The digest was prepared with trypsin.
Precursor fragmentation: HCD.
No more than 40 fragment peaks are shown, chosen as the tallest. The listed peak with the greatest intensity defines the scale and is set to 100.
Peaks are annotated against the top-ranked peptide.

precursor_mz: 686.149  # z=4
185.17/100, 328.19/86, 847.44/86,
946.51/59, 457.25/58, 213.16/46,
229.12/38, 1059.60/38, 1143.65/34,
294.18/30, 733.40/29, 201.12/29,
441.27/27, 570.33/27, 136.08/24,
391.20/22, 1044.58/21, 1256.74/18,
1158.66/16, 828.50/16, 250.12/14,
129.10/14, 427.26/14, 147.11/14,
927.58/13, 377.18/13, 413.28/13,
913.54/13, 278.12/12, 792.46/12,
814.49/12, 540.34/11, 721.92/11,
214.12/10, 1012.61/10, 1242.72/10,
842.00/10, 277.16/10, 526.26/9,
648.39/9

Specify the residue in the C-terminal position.
Residue: lysine (K).

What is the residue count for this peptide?
Its length is 23 residues.

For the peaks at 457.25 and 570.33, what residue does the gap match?
The gap is 113.08, which matches leucine or isoleucine (L/I), residue mass 113.08.

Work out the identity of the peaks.
- y1 +K, 147.11
- y2 +F, 294.18
- y3 +Y, 457.25
- y4 +I, 570.33
- y5 +Y, 733.40
- y6 +N, 847.44
- y7 +V, 946.51
- y8 +L, 1059.60
- y9 +V, 1158.66
- b2 +IV, 213.16
- b3 +D, 328.19
- b4 +L, 441.27
- b5 +V, 540.34
- b14++, 792.46
- b15++ +V, 842.00
- y1-H2O, 129.10
- y2-NH3, 277.16
- a2, 185.17
- a4, 413.28
- int(DL-CO), 201.12
- int(VN), 214.12
- int(DL), 229.12
- int(NY-CO), 250.12
- int(NY), 278.12
- int(VNY), 377.18
- int(NYI), 391.20
- int(VDLV), 427.26
- immonium Y, 136.08

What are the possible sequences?
IVDLVSELKKDVLMVLVNYIYFK
Certainty: 99%

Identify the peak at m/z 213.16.
m/z 213.16 represents b2, namely the first 2 residues (IV), charge 1+.

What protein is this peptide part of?
Kallistatin (SERPINA4, P29622), residues 194 to 216.

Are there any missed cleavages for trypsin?
2 missed: after K9 and K10.